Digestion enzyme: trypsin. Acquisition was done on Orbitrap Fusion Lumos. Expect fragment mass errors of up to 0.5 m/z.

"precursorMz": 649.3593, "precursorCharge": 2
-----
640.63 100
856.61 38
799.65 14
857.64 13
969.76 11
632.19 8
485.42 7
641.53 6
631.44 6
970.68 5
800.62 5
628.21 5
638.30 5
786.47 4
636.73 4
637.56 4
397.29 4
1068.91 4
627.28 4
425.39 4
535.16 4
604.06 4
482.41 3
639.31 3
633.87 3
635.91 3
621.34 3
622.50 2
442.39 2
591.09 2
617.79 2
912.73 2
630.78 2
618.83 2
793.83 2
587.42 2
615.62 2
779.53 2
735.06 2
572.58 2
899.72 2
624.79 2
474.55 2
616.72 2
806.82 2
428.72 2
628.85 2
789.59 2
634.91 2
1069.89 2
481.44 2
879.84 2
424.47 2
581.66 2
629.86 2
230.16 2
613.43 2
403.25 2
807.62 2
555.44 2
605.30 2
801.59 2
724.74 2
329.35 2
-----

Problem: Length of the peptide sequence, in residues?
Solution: It contains 13 residues.

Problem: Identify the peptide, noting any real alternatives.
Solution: QTVIGPDLAAGQK
Match confidence: 0.99

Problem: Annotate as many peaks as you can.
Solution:
b4-NH3 425.39
b4 442.39
b5-NH3 482.41
y10++ 485.42
y11++ 535.16
y6 587.42
parent-H2O++ 640.63
y8 799.65
y8 isotope 800.62
y9 856.61
y9 isotope 857.64
y10 969.76
y10 isotope 970.68
y11 1068.91
y11 isotope 1069.89

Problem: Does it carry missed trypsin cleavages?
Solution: Zero.

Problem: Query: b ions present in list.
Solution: b4.

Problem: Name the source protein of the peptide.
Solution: DUF985 domain-containing protein (SELMODRAFT_179045, D8SEL3), residues 94 to 106 (shared; other genes: 1).

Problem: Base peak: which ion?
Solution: The peak at m/z 640.63 is assigned to parent-H2O++, which represents the whole peptide after loss of water.